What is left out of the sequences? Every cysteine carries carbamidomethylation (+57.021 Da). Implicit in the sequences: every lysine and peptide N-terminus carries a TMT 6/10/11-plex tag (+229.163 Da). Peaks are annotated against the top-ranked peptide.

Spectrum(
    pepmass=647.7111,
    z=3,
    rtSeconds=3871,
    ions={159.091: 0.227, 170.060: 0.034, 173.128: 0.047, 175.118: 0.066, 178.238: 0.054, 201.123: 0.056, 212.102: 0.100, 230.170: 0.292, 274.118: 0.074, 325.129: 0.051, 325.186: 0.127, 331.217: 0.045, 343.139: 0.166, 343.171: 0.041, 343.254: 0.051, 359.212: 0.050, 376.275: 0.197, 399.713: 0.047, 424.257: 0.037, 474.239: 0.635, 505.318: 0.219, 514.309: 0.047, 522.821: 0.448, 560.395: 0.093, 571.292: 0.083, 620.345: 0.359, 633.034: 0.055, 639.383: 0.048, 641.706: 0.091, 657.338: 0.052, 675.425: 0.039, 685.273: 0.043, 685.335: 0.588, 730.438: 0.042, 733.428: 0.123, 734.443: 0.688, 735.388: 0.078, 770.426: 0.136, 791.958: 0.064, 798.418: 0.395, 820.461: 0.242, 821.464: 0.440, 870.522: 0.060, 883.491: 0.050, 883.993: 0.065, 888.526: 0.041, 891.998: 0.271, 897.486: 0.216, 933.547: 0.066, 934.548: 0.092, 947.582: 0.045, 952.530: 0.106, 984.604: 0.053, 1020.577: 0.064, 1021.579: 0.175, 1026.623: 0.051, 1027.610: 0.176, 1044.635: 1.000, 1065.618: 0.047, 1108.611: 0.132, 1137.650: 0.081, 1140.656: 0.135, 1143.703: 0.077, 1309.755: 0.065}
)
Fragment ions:
175.118	y1
947.582	y6
1044.635	y7
522.821	y7++
1143.703	y8
734.443	y11++
791.958	y12++
359.212	b1
474.239	b2
571.292	b3
685.335	b4
798.418	b5
897.486	b6
730.438	y4-NH3
1026.623	y7-H2O
1027.610	y7-NH3
514.309	y7-NH3++
331.217	a1
657.338	a4
770.426	a5
641.706	parent-H2O+++
173.128	int SI-CO
201.123	int SI
212.102	int PN
325.186	int PNL
424.257	int PNLV
870.522	int PSITNK
230.170	tag ion
Best match: EDPNLVPSITNKR
Assignment confidence: 99%
Modifications: only the fixed ones
Chemical formula: C79[13C]8H147N21[15N]2O26
Intensity explained: 58%
Backbone bonds with an ion: 8 of 12
Taxon: Felis catus

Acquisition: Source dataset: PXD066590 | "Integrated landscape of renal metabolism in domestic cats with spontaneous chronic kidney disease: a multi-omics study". The sample comes from Felis catus. The sample: material: kidney medulla. Digest: trypsin. The measurements were made on Orbitrap Fusion Lumos.